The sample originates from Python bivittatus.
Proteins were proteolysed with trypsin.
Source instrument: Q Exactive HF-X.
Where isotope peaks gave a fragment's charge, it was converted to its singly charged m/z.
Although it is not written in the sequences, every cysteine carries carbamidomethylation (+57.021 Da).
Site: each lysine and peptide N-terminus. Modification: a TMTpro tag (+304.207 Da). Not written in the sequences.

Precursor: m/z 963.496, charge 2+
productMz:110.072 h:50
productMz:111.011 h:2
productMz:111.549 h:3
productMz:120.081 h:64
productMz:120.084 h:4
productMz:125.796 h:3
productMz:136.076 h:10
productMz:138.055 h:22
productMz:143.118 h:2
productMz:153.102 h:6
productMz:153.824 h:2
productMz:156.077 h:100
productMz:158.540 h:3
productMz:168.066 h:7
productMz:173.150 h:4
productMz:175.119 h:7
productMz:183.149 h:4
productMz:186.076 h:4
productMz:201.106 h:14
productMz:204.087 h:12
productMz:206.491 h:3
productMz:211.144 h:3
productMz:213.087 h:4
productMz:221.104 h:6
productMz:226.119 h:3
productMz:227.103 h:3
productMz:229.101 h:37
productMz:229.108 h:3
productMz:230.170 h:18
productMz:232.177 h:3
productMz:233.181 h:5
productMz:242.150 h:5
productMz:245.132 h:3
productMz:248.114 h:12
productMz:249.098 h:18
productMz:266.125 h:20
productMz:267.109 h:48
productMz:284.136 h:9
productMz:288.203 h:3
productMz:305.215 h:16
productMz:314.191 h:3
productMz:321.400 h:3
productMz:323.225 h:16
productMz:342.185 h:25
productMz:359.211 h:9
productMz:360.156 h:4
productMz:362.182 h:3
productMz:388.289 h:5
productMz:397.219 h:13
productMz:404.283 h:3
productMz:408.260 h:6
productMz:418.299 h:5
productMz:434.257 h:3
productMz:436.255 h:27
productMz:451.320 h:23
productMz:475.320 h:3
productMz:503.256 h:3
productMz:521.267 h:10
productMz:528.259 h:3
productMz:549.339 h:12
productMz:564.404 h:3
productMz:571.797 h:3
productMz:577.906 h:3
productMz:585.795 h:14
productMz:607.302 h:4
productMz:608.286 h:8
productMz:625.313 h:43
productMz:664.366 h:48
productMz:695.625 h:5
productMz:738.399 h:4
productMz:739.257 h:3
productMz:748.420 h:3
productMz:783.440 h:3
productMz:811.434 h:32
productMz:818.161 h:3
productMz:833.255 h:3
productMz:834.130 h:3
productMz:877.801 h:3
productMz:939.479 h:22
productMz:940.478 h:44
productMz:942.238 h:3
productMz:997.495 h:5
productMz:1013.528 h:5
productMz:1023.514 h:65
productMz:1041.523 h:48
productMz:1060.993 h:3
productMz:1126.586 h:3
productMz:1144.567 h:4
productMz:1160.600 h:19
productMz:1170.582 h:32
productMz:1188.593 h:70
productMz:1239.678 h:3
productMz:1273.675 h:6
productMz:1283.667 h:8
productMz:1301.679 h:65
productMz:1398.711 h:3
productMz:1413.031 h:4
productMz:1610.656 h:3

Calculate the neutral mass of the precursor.
1924.977 Da, calculated as (m/z − 1.00728) × 2.

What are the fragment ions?
156.08: y(1) +H
284.14: y(2) +Q
397.22: y(3) +L
528.26: y(4) +M
625.31: y(5) +P
738.40: y(6) +L
436.26: b(1) +M
549.34: b(2) +L
664.37: b(3) +D
811.43: b(4) +F
940.48: b(5) +E
1041.52: b(6) +T
1188.59: b(7) +F
1301.68: b(8) +L
266.13: y(2)-H2O
267.11: y(2)-NH3
608.29: y(5)-NH3
1023.51: b(6)-H2O
1170.58: b(7)-H2O
1283.67: b(8)-H2O
408.26: a(1)
783.44: a(4)
1013.53: a(6)
1160.60: a(7)
1273.68: a(8)
183.15: int LP-CO
201.11: int PM-CO
211.14: int LP
229.10: int PM
242.15: int LQ
245.13: int ML
342.19: int LPM
110.07: immonium H
120.08: immonium F
305.22: tag ion

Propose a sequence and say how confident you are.
MLDFETFLPMLQH (0.99)